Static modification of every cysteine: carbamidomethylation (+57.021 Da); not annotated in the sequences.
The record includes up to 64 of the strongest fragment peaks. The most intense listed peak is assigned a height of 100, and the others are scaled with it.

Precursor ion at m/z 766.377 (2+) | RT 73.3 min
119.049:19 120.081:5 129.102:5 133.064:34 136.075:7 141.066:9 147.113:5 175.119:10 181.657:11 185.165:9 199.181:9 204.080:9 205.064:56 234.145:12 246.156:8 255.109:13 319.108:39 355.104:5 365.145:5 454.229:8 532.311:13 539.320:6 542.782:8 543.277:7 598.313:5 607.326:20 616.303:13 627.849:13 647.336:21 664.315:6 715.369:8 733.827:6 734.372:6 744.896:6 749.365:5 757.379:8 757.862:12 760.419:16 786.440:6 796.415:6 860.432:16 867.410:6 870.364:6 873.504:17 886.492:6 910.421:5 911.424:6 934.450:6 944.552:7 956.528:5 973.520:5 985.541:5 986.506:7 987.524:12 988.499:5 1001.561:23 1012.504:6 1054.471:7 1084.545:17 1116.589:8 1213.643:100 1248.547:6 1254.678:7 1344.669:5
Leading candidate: M[Oxidation]GNPDGALIDNALSK (confident, 99%)
Modifications: oxidation on M1
Calculated monoisotopic mass: 1530.7348 Da
Intensity explained: 51%
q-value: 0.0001
Source protein: Conserved protein (Rv1906c, O07726)
Position in protein: 77-91
Neutral mass: 1530.739 Da
Assigned peaks:
1213.643	y12
205.064	b2
319.108	b3
1001.561	y10
647.336	y6
607.326	y12^2+
873.504	y8
760.419	y7
532.311	y5
255.109	b3-CH4SO
234.145	y2
757.862	p-NH3^2+
141.066	b2-CH4SO
1116.589	y11
454.229	int(PDGAL)
867.410	b9-H2O
734.372	p-CH4SO^2+
129.102	y1-H2O
147.113	y1

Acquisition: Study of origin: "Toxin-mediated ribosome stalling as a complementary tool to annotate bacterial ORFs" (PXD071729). The biological source of the sample is Mycobacterium tuberculosis H37Rv. The protease used was trypsin. Instrument: Orbitrap Eclipse.